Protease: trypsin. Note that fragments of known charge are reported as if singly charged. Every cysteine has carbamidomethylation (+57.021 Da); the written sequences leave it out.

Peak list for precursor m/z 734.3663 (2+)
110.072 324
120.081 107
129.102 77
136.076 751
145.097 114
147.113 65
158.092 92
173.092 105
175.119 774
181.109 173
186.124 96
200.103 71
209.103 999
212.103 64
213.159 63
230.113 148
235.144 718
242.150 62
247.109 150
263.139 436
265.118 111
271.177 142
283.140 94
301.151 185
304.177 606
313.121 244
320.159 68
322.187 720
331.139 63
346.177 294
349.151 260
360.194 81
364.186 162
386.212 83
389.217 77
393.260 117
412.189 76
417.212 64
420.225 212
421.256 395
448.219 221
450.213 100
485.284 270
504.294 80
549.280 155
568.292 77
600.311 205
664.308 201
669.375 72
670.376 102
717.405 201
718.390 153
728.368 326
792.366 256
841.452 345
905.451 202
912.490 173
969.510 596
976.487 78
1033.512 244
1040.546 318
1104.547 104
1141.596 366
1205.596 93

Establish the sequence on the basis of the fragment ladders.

In neutral form, the 2+ precursor at m/z 734.3663 has a mass of 1466.718 Da.

Reading the y ions from the C-terminus, with water plus a proton (19.018) as the start:
y1 175.119: +156.101 = R
y3 450.213: +275.094 = a gap (could be M(+15.99) + Q, in either order)
y4 549.280: +99.067 = V
y5 664.308: +115.028 = D
y6 792.366: +128.058 = Q
y7 905.451: +113.085 = L/I
y8 976.487: +71.036 = A
y9 1033.512: +57.025 = G
y10 1104.547: +71.035 = A
y11 1205.596: +101.049 = T
From: last y ion; to: whole peptide (MH+); difference: 262.13 = a gap (could be V + Y, in either order)

For the b series, read from the N-terminus and start from a proton (1.007):
b2 263.139: +262.132 = a gap (could be V + Y, in either order)
b3 364.186: +101.047 = T

From these steps alone: [gap 262.132]TAGALQDV[gap 275.094]R. Leu and Ile weigh the same, so both are written L.

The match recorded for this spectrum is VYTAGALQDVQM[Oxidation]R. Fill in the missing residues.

262.132 = VY (calculated 262.132)
275.094 = QM[Oxidation] (calculated 275.094)
Total: 1466.719 Da calculated, 1466.718 Da from the precursor.

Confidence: 99%
Marked peaks:
y1+	175.119
immonium Y	136.076
a2+	235.144
y9-CH4SO+	969.510
b2+	263.139
y11-CH4SO+	1141.596
y7-CH4SO+	841.452
y6-CH4SO+	728.368
y10-CH4SO+	1040.546
b3-H2O+	346.177
y4-CH4SO+	485.284
y6+	792.366
y9+	1033.512
y5-CH4SO+	600.311
y7+	905.451
y5+	664.308
int TAGA	301.151
y8-CH4SO+	912.490
b3+	364.186
y4+	549.280
int TAG	230.113
y10+	1104.547
y3+	450.213
y11+	1205.596
y1-NH3+	158.092
y3-CH4SO+	386.212
y8+	976.487
int AGA	200.103
int TAG-H2O	212.103
b4-H2O+	417.212
int GAL	242.150